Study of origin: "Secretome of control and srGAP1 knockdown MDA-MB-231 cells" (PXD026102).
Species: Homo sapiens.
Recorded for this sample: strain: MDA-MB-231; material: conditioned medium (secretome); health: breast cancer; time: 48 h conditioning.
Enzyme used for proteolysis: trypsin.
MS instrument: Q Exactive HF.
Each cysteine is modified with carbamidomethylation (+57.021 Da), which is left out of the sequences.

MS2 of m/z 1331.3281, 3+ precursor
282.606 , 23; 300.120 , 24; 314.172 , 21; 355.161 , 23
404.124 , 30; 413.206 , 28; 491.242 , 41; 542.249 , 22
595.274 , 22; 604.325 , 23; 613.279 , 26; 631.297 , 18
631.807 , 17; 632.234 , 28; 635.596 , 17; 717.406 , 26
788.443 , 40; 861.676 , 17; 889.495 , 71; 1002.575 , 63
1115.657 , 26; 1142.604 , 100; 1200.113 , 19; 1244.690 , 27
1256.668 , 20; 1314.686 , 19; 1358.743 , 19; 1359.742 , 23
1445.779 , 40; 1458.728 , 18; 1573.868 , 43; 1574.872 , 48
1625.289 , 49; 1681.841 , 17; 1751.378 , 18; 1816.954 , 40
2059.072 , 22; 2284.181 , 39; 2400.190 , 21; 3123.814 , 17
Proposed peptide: ESTLEAIGYICQDIDPEQLQDKSNEILTAIIQGMR
Confidence in the match: probable, 90%
Mods: only the fixed ones | Molecular formula: C170H279N45O61S2 | Theoretical neutral mass: 3990.9554 Da | Mass error: +1.8 ppm | Intensity explained: 76% | Backbone bonds with an ion: 16 of 34 | Protein match: Importin subunit beta-1 (KPNB1, Q14974) | Residues: 148-182
Peak annotations: b3-H2O 300.120 | LEA internal 314.172 | PEQ internal 355.161 | CQD internal 404.124 | b4-H2O 413.206 | y4 491.242 | b5-H2O 542.249 | y5 604.325 | b6-H2O 613.279 | b6 631.297 | y6 717.406 | y7 788.443 | y8 889.495 | y9 1002.575 | y10 1115.657 | y20++ 1142.604 | y21++ 1200.113 | y11 1244.690 | y22++ 1256.668 | y12 1358.743 | y12 isotope 1359.742 | y13 1445.779 | y14 1573.868 | y14 isotope 1574.872 | b31++ 1751.378 | y16 1816.954 | y20 2284.181